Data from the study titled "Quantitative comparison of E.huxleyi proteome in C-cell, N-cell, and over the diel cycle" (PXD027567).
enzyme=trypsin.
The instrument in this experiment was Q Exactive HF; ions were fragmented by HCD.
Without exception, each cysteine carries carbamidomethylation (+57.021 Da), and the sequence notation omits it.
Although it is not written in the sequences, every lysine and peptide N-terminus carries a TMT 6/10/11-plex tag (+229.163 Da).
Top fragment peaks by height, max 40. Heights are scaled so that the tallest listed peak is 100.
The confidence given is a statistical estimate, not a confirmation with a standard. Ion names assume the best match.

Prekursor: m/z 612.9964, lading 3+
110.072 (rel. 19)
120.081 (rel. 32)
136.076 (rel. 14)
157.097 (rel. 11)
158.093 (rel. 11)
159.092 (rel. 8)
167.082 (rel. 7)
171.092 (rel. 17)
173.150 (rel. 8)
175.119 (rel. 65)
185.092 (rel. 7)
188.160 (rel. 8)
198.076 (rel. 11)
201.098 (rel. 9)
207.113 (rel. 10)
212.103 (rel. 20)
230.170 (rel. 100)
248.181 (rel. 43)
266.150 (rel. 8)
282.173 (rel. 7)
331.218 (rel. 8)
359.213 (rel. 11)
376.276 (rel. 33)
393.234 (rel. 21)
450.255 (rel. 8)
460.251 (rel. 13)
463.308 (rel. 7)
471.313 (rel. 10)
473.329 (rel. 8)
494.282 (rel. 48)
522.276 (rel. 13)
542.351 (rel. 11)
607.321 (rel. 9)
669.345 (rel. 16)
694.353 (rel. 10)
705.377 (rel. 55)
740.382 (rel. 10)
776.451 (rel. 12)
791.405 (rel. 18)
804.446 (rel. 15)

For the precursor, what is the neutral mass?
1835.967 Da, obtained as 3 × (m/z − 1.00728).

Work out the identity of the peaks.
y1 +R (175.119); y4 +GID (460.251); y5 +F (607.321); y6 +S (694.353); y7 +P (791.405); b1 +Y (393.234); b2 +T (494.282); b4 +PN (705.377); b5 +V (804.446); y1-NH3 (158.093); a5 (776.451); int. PS-CO (157.097); int. PS-H2O (167.082); int. PS (185.092); int. PN (212.103); imm(F) (120.081); imm(Y) (136.076); tag ion (230.170)

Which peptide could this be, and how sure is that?
YTPNVIEPSFGIDR
Confidence: 0.99

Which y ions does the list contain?
y1, y4, y5, y6 and y7.

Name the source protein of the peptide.
glycine--tRNA ligase (EMIHUDRAFT_454835, R1DQ22), residues 438 to 451.

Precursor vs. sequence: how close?
The calculated m/z equals 612.9946; accordingly, the error equals +2.9 ppm.